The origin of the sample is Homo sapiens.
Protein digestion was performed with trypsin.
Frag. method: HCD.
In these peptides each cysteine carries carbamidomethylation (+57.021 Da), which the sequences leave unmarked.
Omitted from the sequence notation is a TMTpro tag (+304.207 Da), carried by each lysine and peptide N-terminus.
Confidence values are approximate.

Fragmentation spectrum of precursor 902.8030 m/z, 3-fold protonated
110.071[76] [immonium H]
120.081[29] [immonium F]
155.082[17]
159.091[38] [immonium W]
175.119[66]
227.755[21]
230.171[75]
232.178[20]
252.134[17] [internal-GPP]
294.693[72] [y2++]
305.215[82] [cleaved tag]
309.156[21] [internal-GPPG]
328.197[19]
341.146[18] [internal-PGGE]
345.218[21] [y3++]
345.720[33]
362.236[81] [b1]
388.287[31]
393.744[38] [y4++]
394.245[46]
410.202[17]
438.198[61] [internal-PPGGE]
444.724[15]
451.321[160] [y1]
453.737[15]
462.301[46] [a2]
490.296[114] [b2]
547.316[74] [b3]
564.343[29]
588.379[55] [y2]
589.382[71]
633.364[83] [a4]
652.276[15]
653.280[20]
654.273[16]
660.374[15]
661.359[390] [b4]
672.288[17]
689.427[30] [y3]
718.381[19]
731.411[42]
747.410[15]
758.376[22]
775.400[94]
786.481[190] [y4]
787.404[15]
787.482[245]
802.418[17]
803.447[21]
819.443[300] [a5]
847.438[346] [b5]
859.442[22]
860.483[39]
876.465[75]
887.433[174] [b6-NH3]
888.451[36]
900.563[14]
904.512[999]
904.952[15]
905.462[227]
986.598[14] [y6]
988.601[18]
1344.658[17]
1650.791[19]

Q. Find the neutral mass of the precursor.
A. Result 2705.387 Da; calc: (m/z − 1.00728) × 3.

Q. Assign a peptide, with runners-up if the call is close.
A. GQGNWGPPGGEMTFSIPTHK
Chance of being right: 99%
Close rivals: none close

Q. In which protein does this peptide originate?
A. Far upstream element-binding protein 2 (KHSRP, Q92945), residues 416 to 435.

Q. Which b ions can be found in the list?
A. b1, b2, b3, b4 and b5.

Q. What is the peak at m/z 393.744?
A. Identity of m/z 393.744: y4++ - the last 4 residues (PTHK), charge 2+.